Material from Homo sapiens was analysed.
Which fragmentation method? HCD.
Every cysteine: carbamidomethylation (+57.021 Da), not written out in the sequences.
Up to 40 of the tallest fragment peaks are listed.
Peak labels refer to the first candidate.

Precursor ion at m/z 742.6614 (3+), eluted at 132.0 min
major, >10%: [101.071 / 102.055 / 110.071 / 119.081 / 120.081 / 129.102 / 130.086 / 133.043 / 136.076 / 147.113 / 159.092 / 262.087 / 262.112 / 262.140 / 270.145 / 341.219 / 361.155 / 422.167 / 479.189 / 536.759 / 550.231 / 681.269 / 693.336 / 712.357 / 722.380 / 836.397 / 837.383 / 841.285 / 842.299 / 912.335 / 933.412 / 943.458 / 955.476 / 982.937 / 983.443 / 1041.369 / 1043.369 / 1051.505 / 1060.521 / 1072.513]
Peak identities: 102.055 immonium E; 129.102 y1-H2O; 130.086 y1-NH3; 133.043 immonium C(cam); 147.113 y1; 262.087 b2; 262.140 y2; 361.155 b3; 422.167 y3; 479.189 y4; 536.759 b9^2; 550.231 y5; 681.269 y6; 693.336 b12^2; 712.357 int PRTVEE; 841.285 y7; 912.335 y8; 933.412 y16^2; 943.458 b8; 982.937 b17^2; 983.443 b17^2 isotope; 1041.369 y9; 1072.513 b9
Candidate peptides:
  TCVPRTVEEIEACMAGCDK: 99%
Modified residues: only the fixed ones
Calculated mass: 2224.9585 Da
Precursor error: +1.7 ppm
Matched intensity: 70%
Bond coverage: 13 of 18
Protein match: Xaa-Pro dipeptidase (PEPD, P12955)
Protein positions: 466-484
Protein's organism: Homo sapiens
Neutral mass: 2224.962 Da
Order not fixed by the main ion series: T1-C2, P4-E8